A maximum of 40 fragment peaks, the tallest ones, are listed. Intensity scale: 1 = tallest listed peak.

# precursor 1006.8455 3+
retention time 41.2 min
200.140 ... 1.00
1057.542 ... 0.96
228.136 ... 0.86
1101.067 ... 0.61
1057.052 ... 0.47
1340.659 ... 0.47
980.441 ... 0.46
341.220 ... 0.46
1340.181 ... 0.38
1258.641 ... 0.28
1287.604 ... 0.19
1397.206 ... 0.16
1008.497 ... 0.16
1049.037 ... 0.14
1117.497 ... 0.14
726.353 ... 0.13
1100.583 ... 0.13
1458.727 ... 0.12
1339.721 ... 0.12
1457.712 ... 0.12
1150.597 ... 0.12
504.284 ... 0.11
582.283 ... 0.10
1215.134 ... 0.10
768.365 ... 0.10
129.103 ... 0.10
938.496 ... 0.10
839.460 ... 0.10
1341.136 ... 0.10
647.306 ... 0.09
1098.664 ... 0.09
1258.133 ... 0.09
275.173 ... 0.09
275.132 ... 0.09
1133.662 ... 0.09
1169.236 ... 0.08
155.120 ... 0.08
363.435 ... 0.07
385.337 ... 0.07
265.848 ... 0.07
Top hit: NIIYSEVSPGFLIQGLGLHPDGESGYAGK [90%]
Chemical formula: C137H208N34O43
Theoretical neutral mass: 3017.5135 Da
Precursor mass error: +0.4 ppm
Explained intensity: 47%
Cleavages seen: 10 of 28
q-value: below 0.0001
Source protein: Uncharacterized protein (DEACI_0170, A0A8S0W9T6)
Location: 3-31
Organism: Acididesulfobacillus acetoxydans
Measured neutral mass: 3017.515 Da
Assigned peaks:
200.140 ... 1.00 <a(2)>
1057.542 ... 0.96 <n/a>
228.136 ... 0.86 <b(2)>
1101.067 ... 0.61 <n/a>
1057.052 ... 0.47 <y(21)(2+)>
1340.659 ... 0.47 <n/a>
980.441 ... 0.46 <y(10)>
341.220 ... 0.46 <b(3)>
1340.181 ... 0.38 <n/a>
1258.641 ... 0.28 <n/a>
1287.604 ... 0.19 <y(13)>
1397.206 ... 0.16 <n/a>
1008.497 ... 0.16 <n/a>
1049.037 ... 0.14 <n/a>
1117.497 ... 0.14 <y(11)>
726.353 ... 0.13 <n/a>
1100.583 ... 0.13 <n/a>
1458.727 ... 0.12 <y(15) M+1>
1339.721 ... 0.12 <n/a>
1457.712 ... 0.12 <y(15)>
1150.597 ... 0.12 <n/a>
504.284 ... 0.11 <b(4)>
582.283 ... 0.10 <n/a>
1215.134 ... 0.10 <n/a>
768.365 ... 0.10 <y(8)>
129.103 ... 0.10 <y(1)-18>
938.496 ... 0.10 <n/a>
839.460 ... 0.10 <n/a>
1341.136 ... 0.10 <n/a>
647.306 ... 0.09 <n/a>
1098.664 ... 0.09 <n/a>
1258.133 ... 0.09 <y(25)(2+)>
275.173 ... 0.09 <y(3)>
275.132 ... 0.09 <n/a>
1133.662 ... 0.09 <n/a>
1169.236 ... 0.08 <n/a>
155.120 ... 0.08 <n/a>
363.435 ... 0.07 <n/a>
385.337 ... 0.07 <n/a>
265.848 ... 0.07 <n/a>

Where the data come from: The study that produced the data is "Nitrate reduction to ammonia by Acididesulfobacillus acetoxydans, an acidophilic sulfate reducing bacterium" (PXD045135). Organism of origin: Acididesulfobacillus acetoxydans. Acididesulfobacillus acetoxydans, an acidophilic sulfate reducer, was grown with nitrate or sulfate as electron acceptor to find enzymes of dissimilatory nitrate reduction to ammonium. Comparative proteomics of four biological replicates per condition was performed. Experimental condition: strain: DSM 29876; material: cells; medium: anoxic basal medium with glycerol and yeast extract; time: mid-exponential phase; treatment: sulfate as electron acceptor (20 mM sulfate). Proteins were cut into peptides with trypsin. Setup: Orbitrap Exploris 480, HCD.